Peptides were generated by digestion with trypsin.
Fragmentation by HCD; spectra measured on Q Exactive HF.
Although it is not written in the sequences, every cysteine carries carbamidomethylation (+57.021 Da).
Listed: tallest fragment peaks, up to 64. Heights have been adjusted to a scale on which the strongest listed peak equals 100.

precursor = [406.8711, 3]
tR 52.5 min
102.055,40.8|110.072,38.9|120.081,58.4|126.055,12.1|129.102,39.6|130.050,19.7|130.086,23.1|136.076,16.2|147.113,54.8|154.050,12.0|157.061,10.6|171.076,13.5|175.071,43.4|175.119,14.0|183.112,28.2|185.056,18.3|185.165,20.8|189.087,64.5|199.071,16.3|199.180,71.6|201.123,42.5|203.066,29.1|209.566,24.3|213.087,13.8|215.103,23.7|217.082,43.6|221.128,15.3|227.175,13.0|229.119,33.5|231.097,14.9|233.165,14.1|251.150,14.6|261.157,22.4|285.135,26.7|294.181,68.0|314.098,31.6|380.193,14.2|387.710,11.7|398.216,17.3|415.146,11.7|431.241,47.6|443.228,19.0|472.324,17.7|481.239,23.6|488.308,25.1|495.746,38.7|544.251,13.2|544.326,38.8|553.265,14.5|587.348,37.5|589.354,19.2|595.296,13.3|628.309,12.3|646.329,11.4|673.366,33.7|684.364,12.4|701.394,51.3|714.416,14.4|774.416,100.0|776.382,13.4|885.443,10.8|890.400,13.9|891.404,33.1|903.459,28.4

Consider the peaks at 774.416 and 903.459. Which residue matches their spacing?
With a residue mass of 129.043, glutamate (E) matches the gap of 129.043.

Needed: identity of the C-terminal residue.
Lysine [K].

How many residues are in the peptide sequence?
The peptide has 10 residues.

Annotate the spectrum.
{"y1 +K": 147.113, "y2 +F": 294.181, "y3 +H": 431.241, "y4 +L": 544.326, "y5 +E": 673.366, "y6 +T": 774.416, "y6++": 387.710, "y7 +E": 903.459, "y8++ +S": 495.746, "y9++ +D": 553.265, "b2 +ID": 229.119, "y1-H2O": 129.102, "y1-NH3": 130.086, "y7-H2O": 885.443, "y7-H2O++": 443.228, "y9-H2O++": 544.251, "a2": 201.123, "internal ELH": 380.193, "internal LHF": 398.216, "internal TELH": 481.239, "imm(E)": 102.055, "imm(H)": 110.072, "imm(F)": 120.081}

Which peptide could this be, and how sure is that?
1. IDSETELHFK [99%]

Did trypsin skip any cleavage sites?
No site was missed.

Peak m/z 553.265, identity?
Ion: y9++. m/z: 553.265. Corresponds to the last 9 residues (DSETELHFK), charge 2+.